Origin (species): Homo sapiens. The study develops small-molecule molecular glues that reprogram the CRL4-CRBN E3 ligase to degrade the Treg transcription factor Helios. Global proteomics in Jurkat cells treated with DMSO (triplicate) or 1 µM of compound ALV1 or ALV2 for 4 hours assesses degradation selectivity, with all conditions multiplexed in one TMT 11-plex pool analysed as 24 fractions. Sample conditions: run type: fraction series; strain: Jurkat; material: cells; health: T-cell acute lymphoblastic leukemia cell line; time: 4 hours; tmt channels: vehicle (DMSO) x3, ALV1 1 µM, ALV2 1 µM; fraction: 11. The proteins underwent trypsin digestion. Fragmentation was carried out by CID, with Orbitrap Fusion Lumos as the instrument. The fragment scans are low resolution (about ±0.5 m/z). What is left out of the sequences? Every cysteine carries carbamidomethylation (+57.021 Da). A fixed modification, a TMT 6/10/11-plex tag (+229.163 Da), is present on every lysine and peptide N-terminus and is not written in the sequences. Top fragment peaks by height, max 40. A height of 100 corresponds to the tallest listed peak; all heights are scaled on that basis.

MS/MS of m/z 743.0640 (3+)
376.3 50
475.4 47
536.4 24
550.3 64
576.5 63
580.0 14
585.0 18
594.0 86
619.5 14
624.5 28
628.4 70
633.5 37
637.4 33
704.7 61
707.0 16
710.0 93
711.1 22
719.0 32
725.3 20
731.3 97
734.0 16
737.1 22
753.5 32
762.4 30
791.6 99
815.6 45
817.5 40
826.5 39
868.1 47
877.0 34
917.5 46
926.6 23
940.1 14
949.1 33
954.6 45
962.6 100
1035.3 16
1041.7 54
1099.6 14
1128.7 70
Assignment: TPSQTAFHSSYSQTVK
Reliability: 99%
Mods: only the fixed ones
Molecular formula: C93[13C]8H157N23[15N]2O31
Precursor mass error: +0.7 ppm
Bond coverage: 11 of 15
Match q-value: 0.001
Protein match: Centrosome-associated protein ALMS1 (ALMS1, Q8TCU4)
Taxon: Homo sapiens
Fragment assignments:
376.3 → y1
475.4 → y2
550.3 → b8^2
576.5 → y3
585.0 → b9-H2O^2
594.0 → b9^2
624.5 → y9-H2O^2
633.5 → y9^2
637.4 → b10^2
704.7 → y4
707.0 → y10^2
719.0 → b11^2
737.1 → precursor-H2O^3
762.4 → b12^2
791.6 → y5
815.6 → b6
826.5 → b13^2
877.0 → b14^2
926.6 → b15^2
940.1 → y15-H2O^2
949.1 → y15^2
954.6 → y6
962.6 → b7
1041.7 → y7
1099.6 → b8
1128.7 → y8